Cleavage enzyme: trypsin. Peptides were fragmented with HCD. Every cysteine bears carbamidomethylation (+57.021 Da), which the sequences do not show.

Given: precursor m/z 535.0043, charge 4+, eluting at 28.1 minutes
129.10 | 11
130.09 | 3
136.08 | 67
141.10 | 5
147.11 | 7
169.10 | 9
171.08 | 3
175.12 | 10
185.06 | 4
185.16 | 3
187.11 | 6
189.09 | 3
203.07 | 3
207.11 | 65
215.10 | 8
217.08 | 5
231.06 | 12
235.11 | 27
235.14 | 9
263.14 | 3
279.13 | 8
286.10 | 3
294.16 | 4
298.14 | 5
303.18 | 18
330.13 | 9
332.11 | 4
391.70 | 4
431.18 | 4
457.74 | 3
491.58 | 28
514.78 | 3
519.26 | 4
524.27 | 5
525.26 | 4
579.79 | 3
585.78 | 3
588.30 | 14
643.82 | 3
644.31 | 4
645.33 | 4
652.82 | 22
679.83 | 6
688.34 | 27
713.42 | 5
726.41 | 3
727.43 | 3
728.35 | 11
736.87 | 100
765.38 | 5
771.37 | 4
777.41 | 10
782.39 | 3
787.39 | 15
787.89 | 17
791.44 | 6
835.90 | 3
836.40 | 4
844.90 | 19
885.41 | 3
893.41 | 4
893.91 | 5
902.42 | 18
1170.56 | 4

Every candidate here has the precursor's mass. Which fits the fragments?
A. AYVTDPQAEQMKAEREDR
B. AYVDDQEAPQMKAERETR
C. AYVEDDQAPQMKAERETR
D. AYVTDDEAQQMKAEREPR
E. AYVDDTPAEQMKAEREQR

Option E: AYVDDTPAEQMKAEREQR. Match counts for b and y ions: 3 for A, 6 for B, 3 for C, 5 for D and 13 for E.

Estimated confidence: 99%
Annotation: 136.08 immonium Y; 141.10 internal-PA-CO; 169.10 internal-PA; 175.12 y1; 187.11 internal-VD-CO; 189.09 internal-DT-CO; 203.07 internal-DD-CO; 207.11 a2; 215.10 internal-VD; 217.08 internal-DT; 231.06 internal-DD; 235.11 b2; 235.14 internal-YV-CO; 263.14 internal-YV; 298.14 internal-PAE; 303.18 y2; 330.13 internal-VDD; 332.11 internal-DDT; 431.18 internal-VDDT; 491.58 y12+++; 524.27 y8++; 525.26 y13+++; 579.79 y9-NH3++; 588.30 y9++; 643.82 y10-H2O++; 644.31 y10-NH3++; 652.82 y10++; 679.83 y11-NH3++; 688.34 y11++; 728.35 y12-NH3++; 736.87 y12++; 771.37 y6-NH3; 787.39 y13++; 787.89 y13++ M+1; 835.90 y14-H2O++; 836.40 y14-NH3++; 844.90 y14++; 893.41 y15-H2O++; 893.91 y15-NH3++; 902.42 y15++